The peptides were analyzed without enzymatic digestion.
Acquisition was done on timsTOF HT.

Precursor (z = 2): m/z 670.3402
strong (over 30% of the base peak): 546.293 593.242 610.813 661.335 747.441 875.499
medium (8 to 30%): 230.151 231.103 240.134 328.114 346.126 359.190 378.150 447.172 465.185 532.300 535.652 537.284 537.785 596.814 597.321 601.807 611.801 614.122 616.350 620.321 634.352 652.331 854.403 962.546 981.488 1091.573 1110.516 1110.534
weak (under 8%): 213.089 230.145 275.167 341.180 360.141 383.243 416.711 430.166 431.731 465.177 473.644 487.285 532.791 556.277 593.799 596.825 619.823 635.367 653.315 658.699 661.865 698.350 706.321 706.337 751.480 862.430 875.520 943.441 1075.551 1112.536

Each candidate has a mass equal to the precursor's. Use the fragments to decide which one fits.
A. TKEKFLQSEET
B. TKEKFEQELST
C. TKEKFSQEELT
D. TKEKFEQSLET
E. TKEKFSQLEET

Candidate A. Matched b and y ions per candidate: 17 for A, 9 for B, 9 for C, 11 for D and 13 for E.

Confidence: secure, 99%
Peaks accounted for:
610.813: b10^2
661.335: precursor-H2O^2
875.499: b7
593.242: y5
546.293: b9^2
747.441: b6
346.126: SEE internal
601.807: b10-H2O^2
537.785: b9-NH3^2
359.190: b3
1091.573: b9
328.114: SEE-H2O internal
537.284: b9-H2O^2
447.172: y4-H2O
378.150: y3
634.352: b5
962.546: b8
981.488: y8
616.350: b5-H2O
230.151: b2
620.321: y10^2+i
465.185: y4
1110.534: y9
341.180: b3-H2O
360.141: y3-H2O
619.823: y10^2
487.285: b4
706.321: y6